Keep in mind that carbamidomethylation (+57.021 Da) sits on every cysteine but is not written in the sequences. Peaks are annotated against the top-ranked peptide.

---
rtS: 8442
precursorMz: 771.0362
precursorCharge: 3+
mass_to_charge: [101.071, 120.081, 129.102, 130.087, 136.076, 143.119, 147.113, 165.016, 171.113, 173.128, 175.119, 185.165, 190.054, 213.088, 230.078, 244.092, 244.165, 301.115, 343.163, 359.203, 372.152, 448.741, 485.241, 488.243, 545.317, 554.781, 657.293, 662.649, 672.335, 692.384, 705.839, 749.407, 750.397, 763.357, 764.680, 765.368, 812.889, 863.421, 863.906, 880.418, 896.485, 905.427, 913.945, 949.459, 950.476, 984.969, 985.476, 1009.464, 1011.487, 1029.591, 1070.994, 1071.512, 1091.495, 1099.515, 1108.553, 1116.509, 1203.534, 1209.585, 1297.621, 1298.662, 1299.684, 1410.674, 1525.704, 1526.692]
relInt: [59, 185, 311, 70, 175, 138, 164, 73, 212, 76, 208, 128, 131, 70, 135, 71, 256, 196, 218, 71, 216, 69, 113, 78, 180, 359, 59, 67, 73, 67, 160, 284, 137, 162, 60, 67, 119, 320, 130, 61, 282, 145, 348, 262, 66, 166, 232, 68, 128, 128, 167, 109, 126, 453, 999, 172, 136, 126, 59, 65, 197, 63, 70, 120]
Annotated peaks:
y1 175.12
y5 545.32
y6 692.38
y7 749.41
y8 896.49
y8++ 448.74
y9 1011.49
y10 1108.55
y10++ 554.78
y11 1209.59
y13 1410.67
y13++ 705.84
y14 1525.70
y14++ 763.36
y15++ 812.89
y16++ 863.42
y17++ 913.95
y18++ 949.46
y19++ 984.97
y21++ 1070.99
y22++ 1099.52
b2 171.11
b4 343.16
b6 485.24
b13 1203.53
y17-NH3++ 905.43
a2 143.12
p-NH3+++ 765.37
internal-PD 213.09
internal-N[+0.9840]N 230.08
internal-GDA 244.09
internal-GGDA 301.12
immonium Q 101.07
immonium F 120.08
y19++ 13C 985.48
Best match: IGGDAATTVN[+0.9840]NSTPDFGFGGQKR
How sure: 98%
Chemical formula: C98H151N29O36; Calculated monoisotopic mass: 2310.0877 Da; Error: -0.4 ppm; Share of listed intensity explained: 67%; Taxon: Homo sapiens; Measured neutral mass: 2310.087 Da; Residues the ladder does not order: G3-D4, N11-S12, G19-K22

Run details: The origin of the sample is Homo sapiens. Recorded for this sample: strain: HCC1143; material: cells; extract: HLA class I bound peptides (immunoprecipitation); method: Q Exactive. Acquired with HCD fragmentation.